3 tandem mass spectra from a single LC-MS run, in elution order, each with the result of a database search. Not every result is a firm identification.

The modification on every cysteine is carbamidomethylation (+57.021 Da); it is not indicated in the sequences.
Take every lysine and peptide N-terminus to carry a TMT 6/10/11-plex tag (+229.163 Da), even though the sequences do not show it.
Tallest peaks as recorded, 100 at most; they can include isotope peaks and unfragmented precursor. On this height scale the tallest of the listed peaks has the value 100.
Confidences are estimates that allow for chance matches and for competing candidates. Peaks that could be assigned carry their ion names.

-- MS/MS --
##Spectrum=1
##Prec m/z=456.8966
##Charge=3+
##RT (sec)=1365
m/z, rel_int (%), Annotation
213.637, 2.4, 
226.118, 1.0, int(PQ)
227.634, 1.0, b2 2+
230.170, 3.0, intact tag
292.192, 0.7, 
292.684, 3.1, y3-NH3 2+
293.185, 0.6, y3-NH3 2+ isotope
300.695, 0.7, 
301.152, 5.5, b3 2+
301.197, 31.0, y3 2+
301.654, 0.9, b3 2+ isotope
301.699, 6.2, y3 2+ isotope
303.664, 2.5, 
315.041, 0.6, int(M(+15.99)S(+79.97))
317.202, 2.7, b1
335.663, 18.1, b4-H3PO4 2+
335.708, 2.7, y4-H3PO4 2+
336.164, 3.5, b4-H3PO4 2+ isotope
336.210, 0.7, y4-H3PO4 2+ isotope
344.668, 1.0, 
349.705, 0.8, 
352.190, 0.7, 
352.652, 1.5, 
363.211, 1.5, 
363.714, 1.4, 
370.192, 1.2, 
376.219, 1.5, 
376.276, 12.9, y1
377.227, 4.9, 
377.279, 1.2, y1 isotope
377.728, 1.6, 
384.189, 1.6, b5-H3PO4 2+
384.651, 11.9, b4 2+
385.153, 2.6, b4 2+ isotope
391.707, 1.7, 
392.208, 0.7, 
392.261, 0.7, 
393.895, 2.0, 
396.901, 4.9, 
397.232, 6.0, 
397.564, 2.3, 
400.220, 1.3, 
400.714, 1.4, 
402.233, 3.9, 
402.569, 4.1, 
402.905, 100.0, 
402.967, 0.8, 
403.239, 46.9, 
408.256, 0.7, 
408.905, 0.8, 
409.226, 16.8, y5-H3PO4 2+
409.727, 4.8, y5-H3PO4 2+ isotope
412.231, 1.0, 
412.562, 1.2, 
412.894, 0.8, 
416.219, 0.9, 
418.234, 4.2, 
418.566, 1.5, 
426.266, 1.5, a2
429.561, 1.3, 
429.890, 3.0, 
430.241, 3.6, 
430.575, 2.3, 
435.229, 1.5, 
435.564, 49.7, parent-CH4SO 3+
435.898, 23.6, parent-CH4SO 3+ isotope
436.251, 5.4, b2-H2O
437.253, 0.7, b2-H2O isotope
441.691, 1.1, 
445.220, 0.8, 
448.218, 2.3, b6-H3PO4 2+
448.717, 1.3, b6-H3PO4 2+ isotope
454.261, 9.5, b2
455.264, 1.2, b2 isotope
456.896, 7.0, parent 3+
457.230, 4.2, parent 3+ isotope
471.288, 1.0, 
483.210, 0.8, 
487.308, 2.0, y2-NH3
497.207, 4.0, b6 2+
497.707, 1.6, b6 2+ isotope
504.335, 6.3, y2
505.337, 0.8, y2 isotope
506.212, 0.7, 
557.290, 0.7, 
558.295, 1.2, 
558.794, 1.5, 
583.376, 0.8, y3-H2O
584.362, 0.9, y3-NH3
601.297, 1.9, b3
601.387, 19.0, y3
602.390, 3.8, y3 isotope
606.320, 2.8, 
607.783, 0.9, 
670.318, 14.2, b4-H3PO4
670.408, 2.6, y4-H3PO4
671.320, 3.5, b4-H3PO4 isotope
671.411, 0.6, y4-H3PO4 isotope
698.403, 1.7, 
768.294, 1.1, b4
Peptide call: SHM(+15.99)S(+79.97)PQK - 0.99
Elemental formula: C49[13C]8H96N13[15N]2O19PS
Explained intensity: 56%

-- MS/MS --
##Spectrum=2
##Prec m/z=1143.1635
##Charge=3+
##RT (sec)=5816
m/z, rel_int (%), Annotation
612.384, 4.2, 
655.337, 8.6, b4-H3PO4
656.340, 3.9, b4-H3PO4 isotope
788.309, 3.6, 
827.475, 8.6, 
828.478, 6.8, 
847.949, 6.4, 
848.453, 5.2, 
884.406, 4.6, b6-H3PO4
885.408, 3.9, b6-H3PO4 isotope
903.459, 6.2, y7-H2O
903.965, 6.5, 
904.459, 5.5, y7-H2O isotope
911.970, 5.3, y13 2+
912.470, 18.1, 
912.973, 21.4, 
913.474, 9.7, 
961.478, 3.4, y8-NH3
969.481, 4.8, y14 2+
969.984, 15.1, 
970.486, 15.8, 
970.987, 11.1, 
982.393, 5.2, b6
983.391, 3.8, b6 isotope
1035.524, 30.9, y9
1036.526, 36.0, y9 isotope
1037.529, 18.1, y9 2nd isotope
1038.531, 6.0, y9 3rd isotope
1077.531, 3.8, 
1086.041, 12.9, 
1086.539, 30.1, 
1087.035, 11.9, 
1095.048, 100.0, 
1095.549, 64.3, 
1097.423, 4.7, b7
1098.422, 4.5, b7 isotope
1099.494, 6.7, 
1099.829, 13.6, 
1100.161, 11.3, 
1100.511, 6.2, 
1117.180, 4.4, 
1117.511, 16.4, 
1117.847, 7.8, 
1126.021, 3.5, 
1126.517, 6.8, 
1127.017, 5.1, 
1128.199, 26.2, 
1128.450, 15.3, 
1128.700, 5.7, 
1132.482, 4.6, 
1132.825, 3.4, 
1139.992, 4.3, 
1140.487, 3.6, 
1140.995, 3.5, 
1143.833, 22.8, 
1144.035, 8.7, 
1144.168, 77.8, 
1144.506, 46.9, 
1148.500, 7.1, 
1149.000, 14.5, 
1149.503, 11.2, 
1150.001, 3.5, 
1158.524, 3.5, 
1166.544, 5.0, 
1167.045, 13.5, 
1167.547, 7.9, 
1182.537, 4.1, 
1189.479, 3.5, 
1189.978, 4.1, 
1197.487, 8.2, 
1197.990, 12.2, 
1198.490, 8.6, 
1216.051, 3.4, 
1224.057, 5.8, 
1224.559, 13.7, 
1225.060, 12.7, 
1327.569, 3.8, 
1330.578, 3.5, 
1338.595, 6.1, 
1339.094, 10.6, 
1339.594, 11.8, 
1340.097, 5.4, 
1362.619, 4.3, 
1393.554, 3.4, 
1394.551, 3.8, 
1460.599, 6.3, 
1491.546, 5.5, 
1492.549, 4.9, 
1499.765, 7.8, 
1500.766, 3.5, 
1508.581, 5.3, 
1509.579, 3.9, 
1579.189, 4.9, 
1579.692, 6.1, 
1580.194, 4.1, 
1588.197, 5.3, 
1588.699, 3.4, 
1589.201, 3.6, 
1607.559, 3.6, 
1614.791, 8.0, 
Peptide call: NNNT(+79.97)NDDDYDDEKWDGGNEIYNLR - 0.90
Elemental formula: C135[13C]8H210N37[15N]2O57P
Explained intensity: 14%

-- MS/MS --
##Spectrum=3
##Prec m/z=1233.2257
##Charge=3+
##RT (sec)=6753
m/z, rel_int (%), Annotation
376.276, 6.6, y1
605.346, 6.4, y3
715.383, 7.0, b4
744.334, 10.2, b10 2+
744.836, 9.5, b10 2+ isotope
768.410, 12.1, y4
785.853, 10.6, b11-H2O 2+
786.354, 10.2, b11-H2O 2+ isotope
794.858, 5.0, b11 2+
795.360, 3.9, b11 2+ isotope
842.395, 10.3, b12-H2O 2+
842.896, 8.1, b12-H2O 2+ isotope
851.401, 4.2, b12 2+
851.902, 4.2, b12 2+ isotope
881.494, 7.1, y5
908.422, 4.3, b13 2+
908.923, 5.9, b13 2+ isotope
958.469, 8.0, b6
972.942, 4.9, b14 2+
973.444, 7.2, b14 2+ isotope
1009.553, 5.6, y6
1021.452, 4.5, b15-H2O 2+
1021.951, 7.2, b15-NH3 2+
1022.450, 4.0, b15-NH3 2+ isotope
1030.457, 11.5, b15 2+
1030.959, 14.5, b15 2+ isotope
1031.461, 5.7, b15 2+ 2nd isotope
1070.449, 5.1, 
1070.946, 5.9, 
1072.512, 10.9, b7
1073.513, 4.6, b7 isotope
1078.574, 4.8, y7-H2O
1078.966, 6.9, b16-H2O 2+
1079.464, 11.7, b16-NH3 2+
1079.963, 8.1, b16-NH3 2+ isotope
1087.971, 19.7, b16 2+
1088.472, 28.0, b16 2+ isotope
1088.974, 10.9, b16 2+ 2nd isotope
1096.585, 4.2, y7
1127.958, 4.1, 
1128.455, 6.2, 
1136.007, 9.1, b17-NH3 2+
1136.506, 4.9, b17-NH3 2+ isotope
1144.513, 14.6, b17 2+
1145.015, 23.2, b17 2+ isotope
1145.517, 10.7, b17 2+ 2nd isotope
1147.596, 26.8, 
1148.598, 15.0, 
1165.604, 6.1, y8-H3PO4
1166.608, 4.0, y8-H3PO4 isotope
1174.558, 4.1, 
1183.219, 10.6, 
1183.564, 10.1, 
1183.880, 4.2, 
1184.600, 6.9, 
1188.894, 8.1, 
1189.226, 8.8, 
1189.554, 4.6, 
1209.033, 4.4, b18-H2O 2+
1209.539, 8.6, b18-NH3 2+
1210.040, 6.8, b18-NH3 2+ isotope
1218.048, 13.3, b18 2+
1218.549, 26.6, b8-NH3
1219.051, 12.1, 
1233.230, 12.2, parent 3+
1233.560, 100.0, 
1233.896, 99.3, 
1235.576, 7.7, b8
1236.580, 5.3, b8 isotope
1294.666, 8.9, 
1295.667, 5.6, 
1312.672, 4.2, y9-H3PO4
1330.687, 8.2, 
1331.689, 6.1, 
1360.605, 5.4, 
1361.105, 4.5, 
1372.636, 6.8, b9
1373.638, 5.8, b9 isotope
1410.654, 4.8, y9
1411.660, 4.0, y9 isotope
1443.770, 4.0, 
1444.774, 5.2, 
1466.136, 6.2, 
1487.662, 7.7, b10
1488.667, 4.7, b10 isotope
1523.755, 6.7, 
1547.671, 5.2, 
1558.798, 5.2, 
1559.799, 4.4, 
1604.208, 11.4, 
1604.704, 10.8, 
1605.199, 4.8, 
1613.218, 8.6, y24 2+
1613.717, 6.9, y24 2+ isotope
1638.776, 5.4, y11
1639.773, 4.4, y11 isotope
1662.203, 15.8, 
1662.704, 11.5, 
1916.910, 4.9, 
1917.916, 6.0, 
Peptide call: ENLENENYHDTINEDDIFS(+79.97)SQLYNDK - 0.55; alternatively ENLENENYHDTINEDDIFSS(+79.97)QLYNDK - 0.45

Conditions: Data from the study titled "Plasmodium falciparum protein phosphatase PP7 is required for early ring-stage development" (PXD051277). Species: Plasmodium falciparum 3D7. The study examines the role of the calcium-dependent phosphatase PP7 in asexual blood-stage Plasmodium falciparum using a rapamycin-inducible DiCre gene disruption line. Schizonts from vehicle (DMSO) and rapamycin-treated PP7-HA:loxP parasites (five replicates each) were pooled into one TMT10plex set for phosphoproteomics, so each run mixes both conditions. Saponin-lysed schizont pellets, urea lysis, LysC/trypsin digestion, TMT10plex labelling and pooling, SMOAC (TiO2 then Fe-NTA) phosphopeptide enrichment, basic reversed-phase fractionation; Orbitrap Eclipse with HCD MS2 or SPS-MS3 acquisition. Peptides were generated by digestion with trypsin. Instrument used: Orbitrap Eclipse. Fragmentation used: CID.